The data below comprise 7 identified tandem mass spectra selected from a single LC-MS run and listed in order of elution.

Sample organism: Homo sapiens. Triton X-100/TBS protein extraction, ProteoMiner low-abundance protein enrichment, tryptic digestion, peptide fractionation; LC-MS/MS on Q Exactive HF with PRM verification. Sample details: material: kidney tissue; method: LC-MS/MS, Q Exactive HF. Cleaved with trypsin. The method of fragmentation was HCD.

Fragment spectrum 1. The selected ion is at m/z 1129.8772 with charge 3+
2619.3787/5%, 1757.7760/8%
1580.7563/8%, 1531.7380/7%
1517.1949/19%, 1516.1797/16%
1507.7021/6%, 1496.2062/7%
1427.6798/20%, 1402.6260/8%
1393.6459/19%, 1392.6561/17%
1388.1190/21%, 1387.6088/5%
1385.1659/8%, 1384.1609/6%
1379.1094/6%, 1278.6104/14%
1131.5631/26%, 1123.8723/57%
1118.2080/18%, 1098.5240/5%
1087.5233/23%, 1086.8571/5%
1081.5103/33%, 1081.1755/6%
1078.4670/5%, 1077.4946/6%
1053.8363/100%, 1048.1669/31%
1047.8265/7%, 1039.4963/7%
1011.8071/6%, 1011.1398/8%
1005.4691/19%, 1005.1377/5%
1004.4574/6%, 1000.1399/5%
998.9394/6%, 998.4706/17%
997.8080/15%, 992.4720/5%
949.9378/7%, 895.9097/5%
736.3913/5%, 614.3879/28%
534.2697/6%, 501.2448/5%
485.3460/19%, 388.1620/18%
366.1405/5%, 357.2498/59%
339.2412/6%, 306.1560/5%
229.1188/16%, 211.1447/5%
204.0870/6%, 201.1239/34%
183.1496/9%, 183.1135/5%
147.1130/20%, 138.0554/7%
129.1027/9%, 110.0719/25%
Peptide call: EVPAHSTEVGRDHNEEEGEETGLRDEKPIK - 90%
PTMs: none
Mass error: +3.6 ppm
Neutral mass: 3386.610 Da
Annotation: 110.0719 imm(H), 129.1027 y1-18, 147.1130 y1, 201.1239 a2, 229.1188 b2, 306.1560 int(PAH), 339.2412 y3-18, 357.2498 y3, 485.3460 y4, 534.2697 b5, 614.3879 y5, 736.3913 y13(2+), 1053.8363 y28(3+), 1086.8571 y29(3+), 1123.8723 parent-18(3+), 1278.6104 b12, 1379.1094 b25-17(2+), 1384.1609 y24(2+), 1387.6088 b25(2+), 1427.6798 y25(2+), 1496.2062 y26(2+), 1516.1797 b27(2+), 1531.7380 y27(2+)

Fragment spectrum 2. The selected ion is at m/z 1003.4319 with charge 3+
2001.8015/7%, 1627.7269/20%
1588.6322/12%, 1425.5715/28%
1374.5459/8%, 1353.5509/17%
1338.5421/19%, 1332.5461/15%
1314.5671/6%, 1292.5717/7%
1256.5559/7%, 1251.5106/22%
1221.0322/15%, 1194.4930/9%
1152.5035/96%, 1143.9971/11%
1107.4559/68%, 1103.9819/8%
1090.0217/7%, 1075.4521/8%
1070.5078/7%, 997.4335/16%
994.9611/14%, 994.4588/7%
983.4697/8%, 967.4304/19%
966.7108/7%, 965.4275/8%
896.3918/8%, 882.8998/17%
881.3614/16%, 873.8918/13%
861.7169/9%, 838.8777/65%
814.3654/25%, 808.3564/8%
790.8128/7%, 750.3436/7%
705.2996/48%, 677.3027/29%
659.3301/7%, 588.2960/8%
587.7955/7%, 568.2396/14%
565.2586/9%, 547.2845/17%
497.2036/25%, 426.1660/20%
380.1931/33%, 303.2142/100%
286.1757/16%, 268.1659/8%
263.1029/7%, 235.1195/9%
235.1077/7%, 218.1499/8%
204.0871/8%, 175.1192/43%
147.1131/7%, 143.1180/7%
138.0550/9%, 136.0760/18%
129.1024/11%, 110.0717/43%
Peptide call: DFYAAHPSADAAN(+0.98)GSNEDRGEVADEDKR - 90%
PTMs: deamidation on N13
Mass error: -2.6 ppm
Neutral mass: 3007.274 Da
Annotation: 110.0717 imm(H), 136.0760 imm(Y), 175.1192 y1, 235.1077 a2, 235.1195 int(HP), 263.1029 b2, 303.2142 y2, 426.1660 b3, 497.2036 b4, 547.2845 y4, 568.2396 b5, 587.7955 y10(2+), 588.2960 y10(2+) M+1, 677.3027 a6, 705.2996 b6, 838.8777 y15(2+), 861.7169 y25(3+), 896.3918 y16(2+), 967.4304 y18(2+), 997.4335 parent-18(3+), 1075.4521 b10, 1103.9819 y21(2+), 1143.9971 y22-17(2+), 1152.5035 y22(2+), 1221.0322 y23(2+), 1256.5559 y24(2+), 1332.5461 b13, 1353.5509 b26(2+)
Another precursor seems to contribute: LATMYSSGSPEGGSDSSESR/2 at m/z 1002.93, with 286.1757 b3, 565.2586 y5, 881.3614 y9, 1107.4559 y11, 1194.4930 y12, 1251.5106 y13, 1338.5421 y14, 1425.5715 y15, 1588.6322 y16

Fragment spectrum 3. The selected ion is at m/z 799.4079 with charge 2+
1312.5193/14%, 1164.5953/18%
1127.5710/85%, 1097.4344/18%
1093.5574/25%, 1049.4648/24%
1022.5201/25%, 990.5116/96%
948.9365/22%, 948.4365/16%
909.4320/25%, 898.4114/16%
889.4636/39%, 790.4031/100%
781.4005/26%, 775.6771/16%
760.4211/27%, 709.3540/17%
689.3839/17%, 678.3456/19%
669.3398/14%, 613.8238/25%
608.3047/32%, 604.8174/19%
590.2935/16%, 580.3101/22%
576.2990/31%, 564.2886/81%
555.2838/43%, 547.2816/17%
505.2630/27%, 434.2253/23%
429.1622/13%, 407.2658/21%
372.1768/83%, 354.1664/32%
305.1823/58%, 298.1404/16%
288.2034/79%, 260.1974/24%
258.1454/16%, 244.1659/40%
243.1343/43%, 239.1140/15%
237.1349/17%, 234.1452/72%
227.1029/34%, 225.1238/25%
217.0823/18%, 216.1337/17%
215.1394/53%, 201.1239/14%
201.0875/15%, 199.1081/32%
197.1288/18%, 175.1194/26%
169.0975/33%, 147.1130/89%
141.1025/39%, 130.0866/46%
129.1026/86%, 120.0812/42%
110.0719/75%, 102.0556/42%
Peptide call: ELEVHTEALAAEASK - 99%
PTMs: none
Mass error: +1.1 ppm
Neutral mass: 1596.801 Da
Annotation: 102.0556 a1, 110.0719 imm(H), 129.1026 y1-18, 130.0866 y1-17, 147.1130 y1, 201.0875 int(EA), 215.1394 a2, 216.1337 y2-18, 225.1238 b2-18, 234.1452 y2, 237.1349 int(VH), 239.1140 int(HT), 243.1343 b2, 305.1823 y3, 354.1664 b3-18, 372.1768 b3, 434.2253 y4, 505.2630 y5, 547.2816 b10(2+), 555.2838 y11-18(2+), 564.2886 y11(2+), 576.2990 y6, 580.3101 a5, 590.2935 b5-18, 604.8174 y12-18(2+), 608.3047 b5, 613.8238 y12(2+), 669.3398 y13-18(2+), 678.3456 y13(2+), 689.3839 y7, 709.3540 b6, 760.4211 y8, 790.4031 parent-18(2+), 889.4636 y9, 909.4320 b8, 990.5116 y10, 1022.5201 b9, 1093.5574 b10, 1127.5710 y11, 1164.5953 b11

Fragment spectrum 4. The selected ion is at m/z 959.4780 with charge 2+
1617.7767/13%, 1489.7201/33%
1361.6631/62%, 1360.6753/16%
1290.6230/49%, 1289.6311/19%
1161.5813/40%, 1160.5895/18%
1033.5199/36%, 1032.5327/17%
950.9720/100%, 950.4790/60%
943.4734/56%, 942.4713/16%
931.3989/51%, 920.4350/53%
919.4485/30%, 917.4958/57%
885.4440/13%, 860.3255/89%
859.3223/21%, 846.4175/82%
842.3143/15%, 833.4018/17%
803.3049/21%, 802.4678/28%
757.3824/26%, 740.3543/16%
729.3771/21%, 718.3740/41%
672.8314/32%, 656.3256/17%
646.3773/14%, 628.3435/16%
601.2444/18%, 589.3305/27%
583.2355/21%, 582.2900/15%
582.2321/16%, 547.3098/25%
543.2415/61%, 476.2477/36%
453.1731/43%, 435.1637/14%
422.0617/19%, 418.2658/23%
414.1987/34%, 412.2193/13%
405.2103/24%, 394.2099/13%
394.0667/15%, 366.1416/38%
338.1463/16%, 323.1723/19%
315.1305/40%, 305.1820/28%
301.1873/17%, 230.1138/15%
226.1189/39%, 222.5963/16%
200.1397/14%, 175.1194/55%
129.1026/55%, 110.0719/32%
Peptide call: KATQQAEQLSN(+0.98)ELATER - 99%
PTMs: deamidation on N11
Mass error: -1.3 ppm
Neutral mass: 1916.941 Da
Annotation: 175.1194 y1, 200.1397 b2, 301.1873 b3, 405.2103 y3, 412.2193 b4-17, 476.2477 y4, 589.3305 y5, 628.3435 b6, 718.3740 y6, 740.3543 b7-17, 757.3824 b7, 833.4018 y7, 885.4440 b8, 920.4350 y8, 950.4790 parent-18(2+), 950.9720 parent-17(2+), 1033.5199 y9, 1161.5813 y10, 1290.6230 y11, 1361.6631 y12, 1489.7201 y13, 1617.7767 y14

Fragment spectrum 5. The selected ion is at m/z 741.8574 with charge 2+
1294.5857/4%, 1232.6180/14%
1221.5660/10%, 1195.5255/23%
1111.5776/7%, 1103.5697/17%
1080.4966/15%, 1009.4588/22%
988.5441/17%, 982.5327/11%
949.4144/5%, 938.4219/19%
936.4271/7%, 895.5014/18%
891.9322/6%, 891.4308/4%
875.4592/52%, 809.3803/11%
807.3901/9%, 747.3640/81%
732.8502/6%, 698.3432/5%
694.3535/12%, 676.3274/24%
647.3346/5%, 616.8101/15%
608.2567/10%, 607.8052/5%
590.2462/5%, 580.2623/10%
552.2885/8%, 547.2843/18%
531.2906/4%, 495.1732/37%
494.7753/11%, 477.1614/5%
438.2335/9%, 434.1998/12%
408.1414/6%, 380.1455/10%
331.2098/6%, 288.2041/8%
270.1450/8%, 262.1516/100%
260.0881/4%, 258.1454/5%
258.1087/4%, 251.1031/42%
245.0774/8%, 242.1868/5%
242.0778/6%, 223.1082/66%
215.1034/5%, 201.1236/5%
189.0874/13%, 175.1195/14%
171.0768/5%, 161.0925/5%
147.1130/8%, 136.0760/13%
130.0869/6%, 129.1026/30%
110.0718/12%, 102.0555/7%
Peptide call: SYEDLKAELGN(+0.98)SR - 99%
PTMs: deamidation on N11
Mass error: +0.3 ppm
Neutral mass: 1481.700 Da
Annotation: 102.0555 imm(E), 136.0760 imm(Y), 175.1195 y1, 223.1082 a2, 242.0778 int(GN(+0.98)S-18), 242.1868 int(LK), 245.0774 int(ED), 251.1031 b2, 260.0881 int(GN(+0.98)S), 262.1516 y2, 380.1455 b3, 408.1414 int(YED), 434.1998 y4, 438.2335 y8(2+), 477.1614 b4-18, 494.7753 y9(2+), 495.1732 b4, 547.2843 y5, 552.2885 y10(2+), 580.2623 a5, 590.2462 b5-18, 607.8052 y11-18(2+), 608.2567 b5, 616.8101 y11(2+), 676.3274 y6, 698.3432 y12(2+), 732.8502 parent-18(2+), 747.3640 y7, 807.3901 b7, 875.4592 y8, 936.4271 b8, 988.5441 y9, 1103.5697 y10, 1221.5660 b11, 1232.6180 y11

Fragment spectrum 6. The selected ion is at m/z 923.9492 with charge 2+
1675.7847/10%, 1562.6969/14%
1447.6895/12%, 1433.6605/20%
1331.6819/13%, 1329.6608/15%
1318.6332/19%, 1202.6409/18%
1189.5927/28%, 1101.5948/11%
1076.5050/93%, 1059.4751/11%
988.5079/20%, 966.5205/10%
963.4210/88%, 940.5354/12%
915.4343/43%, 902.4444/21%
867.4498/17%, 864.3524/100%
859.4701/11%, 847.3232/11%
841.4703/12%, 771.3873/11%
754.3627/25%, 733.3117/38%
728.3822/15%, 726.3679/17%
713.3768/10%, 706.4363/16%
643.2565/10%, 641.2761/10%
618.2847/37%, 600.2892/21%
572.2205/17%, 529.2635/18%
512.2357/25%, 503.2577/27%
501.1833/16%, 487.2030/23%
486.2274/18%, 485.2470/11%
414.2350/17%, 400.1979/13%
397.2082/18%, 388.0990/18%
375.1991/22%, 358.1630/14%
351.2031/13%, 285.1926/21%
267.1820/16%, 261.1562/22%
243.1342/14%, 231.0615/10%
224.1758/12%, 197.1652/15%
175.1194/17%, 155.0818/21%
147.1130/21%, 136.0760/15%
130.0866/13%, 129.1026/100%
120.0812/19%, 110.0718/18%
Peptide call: (+43.01)-KLEDEILVMDDQNNK - 99%
PTMs: carbamylation on the N-terminus
Mass error: +3.2 ppm
Neutral mass: 1845.884 Da
Annotation: 129.1026 y1-18, 130.0866 y1-17, 147.1130 y1, 231.0615 int(DD), 243.1342 int(LE), 261.1562 y2, 267.1820 b2-18, 285.1926 b2, 358.1630 int(LED), 375.1991 y3, 397.2082 b3-17, 414.2350 b3, 485.2470 y4-18, 486.2274 y4-17, 487.2030 int(LEDE), 503.2577 y4, 512.2357 b4-17, 529.2635 b4, 618.2847 y5, 641.2761 b5-17, 733.3117 y6, 754.3627 b6-17, 771.3873 b6, 847.3232 y7-17, 864.3524 y7, 867.4498 b7-17, 915.4343 parent-17(2+), 963.4210 y8, 966.5205 b8-17, 1059.4751 y9-17, 1076.5050 y9, 1189.5927 y10, 1318.6332 y11, 1433.6605 y12, 1562.6969 y13, 1675.7847 y14

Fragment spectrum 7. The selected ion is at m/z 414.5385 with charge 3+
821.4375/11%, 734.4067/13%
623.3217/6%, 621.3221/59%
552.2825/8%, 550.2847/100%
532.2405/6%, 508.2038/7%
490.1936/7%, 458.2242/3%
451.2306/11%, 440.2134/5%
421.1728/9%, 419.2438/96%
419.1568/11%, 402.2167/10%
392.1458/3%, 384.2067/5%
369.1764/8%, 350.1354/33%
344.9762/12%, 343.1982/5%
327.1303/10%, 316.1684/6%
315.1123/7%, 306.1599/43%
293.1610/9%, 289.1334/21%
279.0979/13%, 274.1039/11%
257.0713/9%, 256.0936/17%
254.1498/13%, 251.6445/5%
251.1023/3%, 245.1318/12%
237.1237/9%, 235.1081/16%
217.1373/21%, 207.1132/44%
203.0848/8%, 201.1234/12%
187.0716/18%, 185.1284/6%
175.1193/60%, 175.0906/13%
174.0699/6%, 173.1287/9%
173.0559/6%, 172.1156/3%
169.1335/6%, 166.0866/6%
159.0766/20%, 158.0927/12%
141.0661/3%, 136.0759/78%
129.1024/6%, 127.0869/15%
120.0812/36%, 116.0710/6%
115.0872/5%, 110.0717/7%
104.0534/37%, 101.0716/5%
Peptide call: AYDASLAMLMR - 99%
PTMs: none
Mass error: -0.6 ppm
Neutral mass: 1240.594 Da
Annotation: 104.0534 imm(M), 136.0759 imm(Y), 141.0661 int(AS-18), 158.0927 y1-17, 159.0766 int(AS), 173.1287 int(SL-28), 175.0906 int(AM-28), 175.1193 y1, 185.1284 int(LA), 187.0716 int(DA), 201.1234 int(SL), 203.0848 int(AM), 207.1132 a2, 217.1373 int(ML-28), 235.1081 b2, 245.1318 int(ML), 251.1023 int(YD-28), 256.0936 int(DAS-18), 274.1039 int(DAS), 279.0979 int(YD), 289.1334 y2-17, 306.1599 y2, 316.1684 int(LAM), 343.1982 int(ASLA), 350.1354 b3, 402.2167 y3-17, 419.2438 y3, 421.1728 b4, 490.1936 b5-18, 508.2038 b5, 550.2847 y4, 621.3221 y5, 734.4067 y6, 821.4375 y7